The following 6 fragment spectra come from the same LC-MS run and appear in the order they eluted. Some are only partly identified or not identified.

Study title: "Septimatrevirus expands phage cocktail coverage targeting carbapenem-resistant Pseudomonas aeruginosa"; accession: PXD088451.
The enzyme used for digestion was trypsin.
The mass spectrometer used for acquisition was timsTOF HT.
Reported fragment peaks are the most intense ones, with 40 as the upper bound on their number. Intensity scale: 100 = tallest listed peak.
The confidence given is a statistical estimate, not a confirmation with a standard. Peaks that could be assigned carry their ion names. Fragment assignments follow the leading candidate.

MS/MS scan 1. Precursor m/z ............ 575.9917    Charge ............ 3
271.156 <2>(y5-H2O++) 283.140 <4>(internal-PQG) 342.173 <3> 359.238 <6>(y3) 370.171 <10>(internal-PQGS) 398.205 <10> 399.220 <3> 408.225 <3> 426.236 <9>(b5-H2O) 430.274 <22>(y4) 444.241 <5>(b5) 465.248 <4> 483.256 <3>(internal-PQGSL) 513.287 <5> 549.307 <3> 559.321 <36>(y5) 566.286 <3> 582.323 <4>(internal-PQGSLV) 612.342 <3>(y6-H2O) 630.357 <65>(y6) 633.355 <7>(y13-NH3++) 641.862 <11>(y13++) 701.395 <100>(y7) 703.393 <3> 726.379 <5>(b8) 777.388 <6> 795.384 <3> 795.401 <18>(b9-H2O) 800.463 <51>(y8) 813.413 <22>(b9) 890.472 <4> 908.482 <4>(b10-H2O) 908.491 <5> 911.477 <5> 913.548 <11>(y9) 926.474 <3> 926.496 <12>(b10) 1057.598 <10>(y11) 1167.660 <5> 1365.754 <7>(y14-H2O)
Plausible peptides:
#1 LAASTPQGSLVAAEAIAR (confidence 0.99)
PTMs: none
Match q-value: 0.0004
Protein: Baseplate protein J-like barrel domain-containing protein (A0A6M4B7M4)
Protein positions: 38-55
Neutral mass: 1724.953 Da
Residues the ladder does not order: L1-T5, P6-Q7, I16-R18

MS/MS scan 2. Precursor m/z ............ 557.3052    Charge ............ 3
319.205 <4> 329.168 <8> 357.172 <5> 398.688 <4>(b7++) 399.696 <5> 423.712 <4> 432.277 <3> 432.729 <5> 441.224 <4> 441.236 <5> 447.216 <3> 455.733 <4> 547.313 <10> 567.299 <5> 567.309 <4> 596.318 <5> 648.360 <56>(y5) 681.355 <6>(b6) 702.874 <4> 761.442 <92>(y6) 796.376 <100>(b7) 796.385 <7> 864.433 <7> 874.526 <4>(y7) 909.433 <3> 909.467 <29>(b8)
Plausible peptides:
#1 MGELHLDIIVDRMK (confidence 0.60)
Neutral mass: 1668.894 Da

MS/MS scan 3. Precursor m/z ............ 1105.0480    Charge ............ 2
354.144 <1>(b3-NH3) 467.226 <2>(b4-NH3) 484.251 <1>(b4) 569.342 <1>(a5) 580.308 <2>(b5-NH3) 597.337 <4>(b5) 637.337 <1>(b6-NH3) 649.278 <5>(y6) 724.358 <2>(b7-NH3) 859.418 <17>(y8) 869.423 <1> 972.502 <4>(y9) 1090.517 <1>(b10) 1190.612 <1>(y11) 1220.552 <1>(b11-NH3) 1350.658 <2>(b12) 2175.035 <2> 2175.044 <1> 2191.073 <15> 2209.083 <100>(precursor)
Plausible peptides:
#1 QQNLLGSYDAFLPIGDN[Deamidated]NTK (confidence 0.45)
#2 QQNLLGSYDAFLPIGDNN[Deamidated]TK (confidence 0.40)
The doubt is over which residue is modified.
Neutral mass: 2208.081 Da

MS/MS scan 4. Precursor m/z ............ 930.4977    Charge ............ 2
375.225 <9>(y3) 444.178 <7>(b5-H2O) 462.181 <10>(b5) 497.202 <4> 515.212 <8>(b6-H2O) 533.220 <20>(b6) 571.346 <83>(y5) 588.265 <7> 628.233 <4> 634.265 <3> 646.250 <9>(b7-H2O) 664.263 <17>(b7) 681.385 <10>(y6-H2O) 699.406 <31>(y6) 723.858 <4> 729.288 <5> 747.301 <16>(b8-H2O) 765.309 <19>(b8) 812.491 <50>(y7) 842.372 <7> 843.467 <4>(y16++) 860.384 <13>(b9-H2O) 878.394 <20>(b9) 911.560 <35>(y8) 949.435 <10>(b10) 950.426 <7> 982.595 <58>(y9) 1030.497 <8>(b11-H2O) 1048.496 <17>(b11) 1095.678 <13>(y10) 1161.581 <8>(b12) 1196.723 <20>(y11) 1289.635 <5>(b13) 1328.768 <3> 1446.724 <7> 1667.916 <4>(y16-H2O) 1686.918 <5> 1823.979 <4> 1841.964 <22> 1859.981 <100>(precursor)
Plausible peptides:
#1 SSTGEAMTLAVLQPVLDK (confidence 0.99)
PTMs: none
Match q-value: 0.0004
Protein: Uncharacterized protein (A0A6M4B9K2)
Protein positions: 376-393
Neutral mass: 1858.981 Da
Residues the ladder does not order: T3-E5, P14-V15, L16-K18

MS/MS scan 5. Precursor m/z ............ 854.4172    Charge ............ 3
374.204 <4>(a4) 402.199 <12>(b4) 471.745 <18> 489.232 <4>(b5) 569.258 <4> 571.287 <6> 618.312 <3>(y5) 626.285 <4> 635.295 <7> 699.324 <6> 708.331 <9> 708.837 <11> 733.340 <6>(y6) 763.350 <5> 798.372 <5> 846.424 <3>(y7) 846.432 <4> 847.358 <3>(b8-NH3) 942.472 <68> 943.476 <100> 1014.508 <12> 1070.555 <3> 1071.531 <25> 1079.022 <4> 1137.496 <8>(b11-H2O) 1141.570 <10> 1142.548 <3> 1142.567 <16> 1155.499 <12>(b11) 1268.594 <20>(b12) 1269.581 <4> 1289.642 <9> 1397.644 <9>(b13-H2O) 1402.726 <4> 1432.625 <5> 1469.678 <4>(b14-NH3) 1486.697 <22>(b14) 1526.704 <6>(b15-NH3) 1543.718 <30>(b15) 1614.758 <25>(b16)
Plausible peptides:
#1 STNVSNNFGSFLFAGATLDN[Deamidated]DQIK (confidence 0.65)
#2 STNVSNNFGSFLFAGATLDNDQ[Deamidated]IK (confidence 0.15)
Neutral mass: 2560.230 Da

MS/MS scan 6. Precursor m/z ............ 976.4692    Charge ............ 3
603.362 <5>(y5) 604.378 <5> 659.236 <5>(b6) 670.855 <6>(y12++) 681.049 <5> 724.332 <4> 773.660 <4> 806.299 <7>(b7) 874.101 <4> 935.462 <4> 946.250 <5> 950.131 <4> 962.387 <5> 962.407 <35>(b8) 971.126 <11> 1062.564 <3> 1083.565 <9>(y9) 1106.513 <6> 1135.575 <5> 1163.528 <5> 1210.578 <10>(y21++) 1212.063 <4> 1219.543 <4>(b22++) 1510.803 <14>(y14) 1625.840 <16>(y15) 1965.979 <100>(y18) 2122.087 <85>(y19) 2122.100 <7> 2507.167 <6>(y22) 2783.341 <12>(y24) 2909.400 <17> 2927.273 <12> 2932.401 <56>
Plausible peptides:
#1 SGYLSC[Trioxidation]FRPGWDGLGSIHEVDLPAFR (confidence 0.40)
Neutral mass: 2926.386 Da